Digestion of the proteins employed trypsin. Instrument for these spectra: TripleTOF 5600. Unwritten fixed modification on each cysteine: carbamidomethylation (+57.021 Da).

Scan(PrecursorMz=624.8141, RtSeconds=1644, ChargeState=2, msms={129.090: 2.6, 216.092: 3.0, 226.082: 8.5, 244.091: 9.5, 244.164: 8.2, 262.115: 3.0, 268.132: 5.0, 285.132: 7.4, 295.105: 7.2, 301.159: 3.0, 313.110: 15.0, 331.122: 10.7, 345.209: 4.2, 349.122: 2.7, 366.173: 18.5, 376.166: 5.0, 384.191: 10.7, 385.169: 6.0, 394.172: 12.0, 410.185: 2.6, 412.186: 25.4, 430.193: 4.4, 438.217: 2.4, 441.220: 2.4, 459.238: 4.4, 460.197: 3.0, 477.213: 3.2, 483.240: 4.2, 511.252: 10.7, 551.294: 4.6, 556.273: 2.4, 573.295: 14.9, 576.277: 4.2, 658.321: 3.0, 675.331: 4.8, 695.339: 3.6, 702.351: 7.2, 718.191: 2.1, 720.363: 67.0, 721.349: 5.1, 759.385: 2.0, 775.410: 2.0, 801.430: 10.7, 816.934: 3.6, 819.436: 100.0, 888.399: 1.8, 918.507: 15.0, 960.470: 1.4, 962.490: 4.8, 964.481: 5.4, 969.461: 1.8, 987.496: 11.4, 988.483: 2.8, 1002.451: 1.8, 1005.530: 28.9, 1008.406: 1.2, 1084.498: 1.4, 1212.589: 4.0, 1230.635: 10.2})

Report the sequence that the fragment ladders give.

The precursor ion (m/z 624.8141, charge 2+) has a neutral mass of 1247.614 Da.

The y ladder begins at 19.018 (water plus a proton) and is read from the C-terminus:
y2 244.164: +225.146 = perhaps K + P (order unknown)
y3 345.209: +101.045 = T
y5 573.295: +228.086 = perhaps M + P, or N + N (order unknown)
y6 720.363: +147.068 = F
y7 819.436: +99.073 = V
y8 918.507: +99.071 = V
y9 1005.530: +87.023 = S
The last y ion falls 243.09 short of MH+, which corresponds to perhaps D + Q, or E + N, or G + W (order unknown)

The b ions, taken from the N-terminus, build up from a proton (1.007):
b2 244.091: +243.084 = perhaps D + Q, or E + N, or G + W (order unknown)
b3 331.122: +87.031 = S
b4 430.193: +99.071 = V

These singly charged ions give only part of the sequence: [243.084 Da]SVVF[228.086 Da]T[225.146 Da].

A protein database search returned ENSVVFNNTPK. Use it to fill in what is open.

EN accounts for the 243.084 gap (calc. 243.086).
NN accounts for the 228.086 gap (calc. 228.086).
PK accounts for the 225.146 gap (calc. 225.148).
The peptide's calculated mass is 1247.615 Da.

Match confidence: 0.99
Fragment assignments: 226.082: b2-H2O, 244.091: b2, 244.164: y2, 262.115: int. FN, 313.110: b3-H2O, 331.122: b3, 345.209: y3, 430.193: b4, 511.252: b5-H2O, 556.273: y5-NH3, 573.295: y5, 658.321: b6-H2O, 702.351: y6-H2O, 720.363: y6, 819.436: y7, 918.507: y8, 1005.530: y9, 1084.498: b10-H2O